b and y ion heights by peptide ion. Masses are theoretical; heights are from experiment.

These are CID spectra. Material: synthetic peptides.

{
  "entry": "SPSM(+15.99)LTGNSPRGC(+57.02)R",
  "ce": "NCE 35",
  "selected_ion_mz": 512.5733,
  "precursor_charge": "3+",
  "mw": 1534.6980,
  "peak_mz": [168.078, 175.119, 185.092, 272.124, 323.166, 335.150, 366.682, 392.171, 419.159, 452.214, 502.738, 532.244, 548.272, 559.280, 601.285, 632.798, 633.291, 645.325, 676.314, 681.300, 690.313, 724.840, 732.357, 804.356, 846.400, 891.388, 903.421],
  "I": [0.2, 1.6, 8.8, 2.5, 1.9, 0.9, 4.0, 1.6, 6.3, 24.8, 89.5, 5.4, 0.4, 60.8, 15.3, 43.8, 43.8, 5.3, 100.0, 4.7, 1.3, 1.5, 0.4, 0.6, 0.1, 0.3, 0.1],
  "ion": ["y2 2+", "y1", "b2", "b3", "y5 2+", "y2", "y6 2+", "y3", "b4", "y8 2+", "y9 2+", "b5", "y4", "y10 2+", "b12 2+", "y11 2+", "b6", "y5", "y12 2+", "b13 2+", "b7", "y13 2+", "y6", "b8", "y7", "b9", "y8"]
}

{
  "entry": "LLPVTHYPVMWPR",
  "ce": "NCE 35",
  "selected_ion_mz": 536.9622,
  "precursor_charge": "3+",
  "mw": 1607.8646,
  "peak_mz": [175.119, 227.175, 229.629, 272.172, 295.149, 324.228, 393.210, 412.737, 423.297, 458.251, 461.263, 474.742, 510.797, 543.271, 576.318, 589.292, 593.795, 643.329, 661.403, 669.357, 688.360, 691.856, 717.884, 748.398, 785.413, 824.466, 948.476, 1020.588, 1151.628],
  "I": [0.1, 6.0, 0.1, 0.1, 0.1, 0.1, 0.9, 0.2, 0.1, 0.7, 0.2, 0.2, 1.0, 0.1, 0.4, 0.7, 0.6, 0.5, 0.1, 0.1, 0.1, 100.0, 0.1, 0.4, 0.4, 0.2, 0.1, 0.1, 0.1],
  "ion": ["y1", "b2", "y3 2+", "y2", "y4 2+", "b3", "y6 2+", "b7 2+", "b4", "y3", "b8 2+", "y7 2+", "b9 2+", "y8 2+", "b10 2+", "y4", "y9 2+", "y10 2+", "b6", "b11 2+", "y5", "y11 2+", "b12 2+", "y12 2+", "y6", "b7", "y7", "b9", "b10"]
}

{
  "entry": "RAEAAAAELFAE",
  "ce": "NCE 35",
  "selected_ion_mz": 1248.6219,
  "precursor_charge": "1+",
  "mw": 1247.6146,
  "peak_mz": [357.188, 366.166, 428.225, 499.262, 570.299, 608.293, 641.337, 679.330, 770.379, 821.404, 883.463, 892.441, 1021.484, 1030.532, 1092.521, 1101.569],
  "I": [6.3, 0.7, 3.2, 7.3, 8.8, 1.0, 15.7, 0.1, 100.0, 1.6, 16.6, 0.2, 1.8, 41.3, 1.1, 98.0],
  "ion": ["b3", "y3", "b4", "b5", "b6", "y5", "b7", "y6", "b8", "y8", "b9", "y9", "y10", "b10", "y11", "b11"]
}

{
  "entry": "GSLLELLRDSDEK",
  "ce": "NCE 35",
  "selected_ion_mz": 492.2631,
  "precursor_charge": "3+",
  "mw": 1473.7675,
  "peak_mz": [145.061, 147.113, 239.611, 258.145, 276.155, 371.229, 375.175, 431.717, 441.774, 478.214, 499.287, 500.271, 542.803, 552.780, 593.241, 600.317, 609.322, 613.356, 664.838, 665.864, 709.380, 726.440, 749.342, 882.541, 997.568],
  "I": [1.7, 0.5, 0.2, 10.2, 12.7, 8.5, 7.5, 9.0, 15.2, 7.0, 0.4, 1.6, 0.6, 29.7, 11.0, 9.0, 100.0, 2.9, 0.9, 84.5, 0.5, 2.9, 0.1, 0.6, 0.2],
  "ion": ["b2", "y1", "y4 2+", "b3", "y2", "b4", "y6 2+", "y7 2+", "b8 2+", "y4", "b9 2+", "b5", "b10 2+", "y9 2+", "y5", "b11 2+", "y10 2+", "b6", "b12 2+", "y11 2+", "y12 2+", "b7", "y6", "b8", "b9"]
}

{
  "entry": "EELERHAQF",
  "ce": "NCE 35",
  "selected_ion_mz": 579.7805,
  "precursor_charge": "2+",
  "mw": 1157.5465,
  "peak_mz": [166.086, 251.624, 259.092, 294.145, 329.675, 365.182, 372.177, 394.196, 397.693, 433.212, 450.738, 497.241, 501.219, 502.241, 515.259, 657.320, 658.342, 787.385, 794.379, 865.416, 900.469, 993.475, 1029.511],
  "I": [0.5, 0.1, 3.6, 5.9, 1.1, 2.8, 0.9, 0.8, 2.0, 14.0, 17.7, 100.0, 1.6, 4.6, 6.3, 5.9, 15.4, 6.0, 11.7, 22.9, 6.5, 0.5, 0.1],
  "ion": ["y1", "y4 2+", "b2", "y2", "y5 2+", "y3", "b3", "y6 2+", "b6 2+", "b7 2+", "y7 2+", "b8 2+", "b4", "y4", "y8 2+", "b5", "y5", "y6", "b6", "b7", "y7", "b8", "y8"]
}

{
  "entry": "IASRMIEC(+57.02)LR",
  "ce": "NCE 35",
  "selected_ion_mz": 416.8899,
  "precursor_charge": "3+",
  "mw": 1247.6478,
  "peak_mz": [175.119, 185.128, 214.634, 224.620, 272.160, 280.155, 288.203, 289.142, 336.697, 345.684, 401.218, 411.204, 428.262, 448.234, 481.233, 489.255, 532.771, 559.302, 568.289, 577.276, 672.386, 690.360, 801.429],
  "I": [2.5, 8.7, 0.5, 0.2, 0.3, 0.4, 3.2, 1.1, 2.3, 1.2, 4.4, 30.9, 0.3, 3.4, 0.1, 0.6, 100.0, 5.4, 76.6, 5.5, 0.7, 0.5, 0.1],
  "ion": ["y1", "b2", "b4 2+", "y3 2+", "b3", "b5 2+", "y2", "y4 2+", "b6 2+", "y5 2+", "b7 2+", "y6 2+", "b4", "y3", "b8 2+", "y7 2+", "y8 2+", "b5", "y9 2+", "y4", "b6", "y5", "b7"]
}

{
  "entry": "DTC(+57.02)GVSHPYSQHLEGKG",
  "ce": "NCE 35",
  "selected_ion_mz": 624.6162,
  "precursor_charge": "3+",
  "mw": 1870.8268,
  "peak_mz": [195.603, 204.134, 217.082, 252.145, 261.156, 320.674, 377.113, 379.150, 384.704, 390.198, 428.220, 434.134, 503.282, 509.208, 533.202, 552.724, 558.278, 616.754, 640.341, 670.323, 685.283, 719.857, 741.825, 748.368, 757.293, 768.400, 806.346, 828.383, 855.432, 878.907, 898.905, 1017.409, 1018.495, 1104.442, 1115.548, 1232.500, 1252.607, 1339.639],
  "I": [0.1, 0.6, 5.2, 0.3, 4.9, 1.1, 3.3, 0.3, 0.5, 2.8, 1.4, 3.6, 4.8, 1.3, 5.3, 66.8, 15.2, 3.9, 2.7, 44.2, 4.7, 12.7, 2.1, 100.0, 3.8, 0.5, 11.8, 91.8, 2.8, 0.4, 0.5, 0.9, 1.5, 0.3, 8.7, 0.6, 0.2, 0.2],
  "ion": ["y4 2+", "y2", "b2", "y5 2+", "y3", "y6 2+", "b3", "b7 2+", "y7 2+", "y4", "y8 2+", "b4", "y5", "b9 2+", "b5", "b10 2+", "y10 2+", "b11 2+", "y6", "y12 2+", "b12 2+", "y13 2+", "b13 2+", "y14 2+", "b7", "y7", "b14 2+", "y15 2+", "y8", "y16 2+", "b16 2+", "b9", "y9", "b10", "y10", "b11", "y11", "y12"]
}

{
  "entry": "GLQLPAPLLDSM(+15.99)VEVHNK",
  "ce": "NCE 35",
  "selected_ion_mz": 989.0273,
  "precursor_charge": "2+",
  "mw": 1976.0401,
  "peak_mz": [299.171, 398.215, 412.255, 497.283, 509.308, 580.345, 594.290, 626.326, 677.398, 699.358, 725.394, 734.877, 783.403, 790.482, 839.945, 872.429, 903.566, 903.975, 915.975, 959.461, 960.517, 1018.593, 1074.488, 1105.625, 1187.573, 1252.661, 1300.657, 1351.729, 1397.709, 1468.746, 1480.772, 1565.799, 1579.840, 1678.883, 1716.899, 1830.942],
  "I": [13.2, 7.9, 11.4, 5.7, 2.8, 14.1, 1.2, 6.0, 1.1, 22.1, 3.5, 1.6, 100.0, 5.7, 42.9, 3.1, 11.9, 11.9, 7.0, 29.9, 13.8, 8.5, 15.1, 1.5, 9.8, 3.1, 13.8, 2.9, 42.7, 6.5, 9.1, 89.3, 5.4, 2.6, 5.0, 1.4],
  "ion": ["b3", "y3", "b4", "y4", "b5", "b6", "y10 2+", "y5", "b7", "y12 2+", "y6", "y13 2+", "y14 2+", "b8", "y15 2+", "y7", "b9", "y16 2+", "b17 2+", "y8", "y17 2+", "b10", "y9", "b11", "y10", "b12", "y11", "b13", "y12", "y13", "b14", "y14", "b15", "y15", "b16", "b17"]
}

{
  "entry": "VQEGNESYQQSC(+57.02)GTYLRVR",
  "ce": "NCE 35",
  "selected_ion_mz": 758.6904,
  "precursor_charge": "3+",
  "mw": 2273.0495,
  "peak_mz": [215.648, 228.134, 272.190, 274.187, 353.722, 357.177, 404.245, 414.198, 430.288, 432.756, 528.241, 543.373, 556.287, 620.317, 657.284, 684.346, 706.436, 744.316, 765.878, 807.484, 809.394, 873.915, 907.379, 930.937, 959.447, 1000.942, 1023.969, 1024.536, 1035.438, 1111.568, 1163.496, 1239.626, 1410.559, 1844.776],
  "I": [0.1, 2.9, 0.3, 0.1, 0.4, 2.6, 0.1, 0.6, 0.3, 1.0, 0.5, 0.2, 2.2, 2.1, 1.8, 3.4, 0.3, 0.6, 1.7, 0.1, 5.7, 5.6, 0.4, 4.5, 25.7, 0.2, 100.0, 100.0, 0.4, 0.1, 0.3, 0.1, 0.1, 0.1],
  "ion": ["y3 2+", "b2", "y4 2+", "y2", "y5 2+", "b3", "y6 2+", "b4", "y3", "y7 2+", "b5", "y4", "y9 2+", "y10 2+", "b6", "y11 2+", "y5", "b7", "y12 2+", "y6", "y13 2+", "y14 2+", "b8", "y15 2+", "y16 2+", "b17 2+", "y17 2+", "y8", "b9", "y9", "b10", "y10", "b12", "b16"]
}

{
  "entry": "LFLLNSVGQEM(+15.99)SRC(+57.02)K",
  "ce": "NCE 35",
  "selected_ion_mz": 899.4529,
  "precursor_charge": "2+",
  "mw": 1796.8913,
  "peak_mz": [261.160, 307.143, 374.244, 463.245, 477.710, 487.328, 506.221, 550.277, 555.755, 599.271, 601.371, 656.293, 688.403, 697.312, 712.835, 746.385, 769.377, 787.471, 826.355, 826.400, 842.911, 844.493, 954.413, 972.551, 1011.435, 1101.594, 1110.503, 1197.535, 1248.629, 1311.578, 1424.662, 1491.762, 1537.746, 1651.793],
  "I": [8.9, 5.5, 24.2, 7.0, 1.0, 7.1, 2.0, 13.7, 1.2, 5.5, 6.2, 22.1, 5.3, 21.9, 21.9, 3.0, 51.3, 6.7, 33.6, 33.6, 9.3, 5.3, 14.3, 4.6, 100.0, 6.6, 28.0, 36.4, 13.7, 38.2, 12.0, 7.7, 4.0, 2.6],
  "ion": ["b2", "y2", "b3", "y3", "y7 2+", "b4", "y8 2+", "y4", "y9 2+", "y10 2+", "b5", "y11 2+", "b6", "y5", "y12 2+", "b13 2+", "y13 2+", "b7", "y6", "b14 2+", "y14 2+", "b8", "y7", "b9", "y8", "b10", "y9", "y10", "b11", "y11", "y12", "b13", "y13", "b14"]
}

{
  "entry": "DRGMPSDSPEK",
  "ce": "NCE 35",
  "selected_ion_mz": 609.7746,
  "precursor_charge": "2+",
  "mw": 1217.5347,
  "peak_mz": [272.135, 276.155, 279.129, 322.645, 329.157, 331.653, 373.208, 423.674, 460.197, 460.240, 472.201, 474.211, 536.722, 552.261, 557.250, 575.267, 644.282, 662.299, 759.309, 759.352, 846.341, 890.392, 943.394, 947.414, 1072.436, 1103.515],
  "I": [1.9, 2.0, 0.1, 0.2, 0.6, 0.1, 11.3, 1.6, 78.4, 78.4, 0.5, 0.1, 0.5, 80.7, 1.8, 1.0, 8.0, 1.7, 100.0, 100.0, 19.8, 0.8, 0.3, 4.8, 16.2, 0.1],
  "ion": ["b2", "y2", "b5 2+", "b6 2+", "b3", "y6 2+", "y3", "b8 2+", "b4", "y4", "b9 2+", "y9 2+", "b10 2+", "y10 2+", "b5", "y5", "b6", "y6", "b7", "y7", "b8", "y8", "b9", "y9", "b10", "y10"]
}

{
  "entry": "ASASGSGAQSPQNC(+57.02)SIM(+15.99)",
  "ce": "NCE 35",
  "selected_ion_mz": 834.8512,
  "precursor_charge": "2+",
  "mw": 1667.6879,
  "peak_mz": [279.137, 317.146, 366.169, 374.167, 461.199, 518.221, 526.200, 589.258, 640.243, 717.316, 768.302, 804.348, 865.354, 901.401, 952.386, 1029.460, 1080.445, 1143.503, 1151.482, 1208.503, 1295.536, 1303.533, 1352.557, 1390.565, 1439.589, 1503.649],
  "I": [3.0, 2.2, 3.1, 1.2, 3.1, 1.8, 7.9, 5.4, 10.4, 55.0, 11.1, 54.0, 95.8, 1.0, 100.0, 10.6, 15.4, 9.0, 4.8, 8.7, 4.6, 8.4, 9.4, 6.3, 1.1, 25.3],
  "ion": ["y2", "b4", "y3", "b5", "b6", "b7", "y4", "b8", "y5", "b9", "y6", "b10", "y7", "b11", "y8", "b12", "y9", "b13", "y10", "y11", "y12", "b14", "y13", "b15", "y14", "b16"]
}

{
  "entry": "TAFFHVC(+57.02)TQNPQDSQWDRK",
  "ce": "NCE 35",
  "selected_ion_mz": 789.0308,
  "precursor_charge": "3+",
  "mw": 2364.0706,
  "peak_mz": [303.214, 320.160, 352.182, 410.209, 418.241, 432.197, 467.229, 531.752, 580.278, 604.288, 604.320, 637.300, 652.298, 701.329, 703.356, 716.327, 732.379, 751.853, 773.841, 817.357, 819.411, 831.868, 863.387, 881.386, 881.402, 934.438, 949.932, 964.435, 974.426, 1023.466, 1062.496, 1092.493, 1109.990, 1132.519, 1159.549, 1206.536, 1273.592, 1401.651, 1431.647, 1502.698, 1546.674, 1662.729],
  "I": [32.0, 13.5, 2.5, 39.5, 10.5, 12.5, 6.2, 11.2, 63.8, 47.0, 47.0, 24.7, 9.0, 20.1, 41.9, 14.1, 53.3, 37.3, 22.9, 9.8, 36.2, 80.5, 26.5, 98.0, 98.0, 28.5, 100.0, 10.7, 5.8, 66.1, 15.4, 22.4, 10.2, 3.5, 38.4, 50.0, 9.6, 2.4, 6.1, 1.5, 6.4, 1.3],
  "ion": ["y2", "b3", "b6 2+", "y6 2+", "y3", "b7 2+", "b4", "y8 2+", "y9 2+", "b5", "y4", "y10 2+", "b11 2+", "y11 2+", "b6", "b12 2+", "y5", "y12 2+", "b13 2+", "b14 2+", "y6", "y13 2+", "b7", "b15 2+", "y14 2+", "y7", "y15 2+", "b8", "b16 2+", "y16 2+", "y8", "b9", "b18 2+", "y18 2+", "y9", "b10", "y10", "y11", "b12", "y12", "b13", "y13"]
}

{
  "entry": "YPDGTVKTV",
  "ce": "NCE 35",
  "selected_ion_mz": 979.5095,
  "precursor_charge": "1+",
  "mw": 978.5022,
  "peak_mz": [347.229, 376.150, 433.172, 446.297, 534.219, 547.345, 604.366, 633.288, 719.393, 761.383, 816.446, 862.430],
  "I": [8.0, 4.6, 1.9, 4.3, 8.0, 0.6, 36.2, 51.9, 20.2, 100.0, 9.0, 31.6],
  "ion": ["y3", "b3", "b4", "y4", "b5", "y5", "y6", "b6", "y7", "b7", "y8", "b8"]
}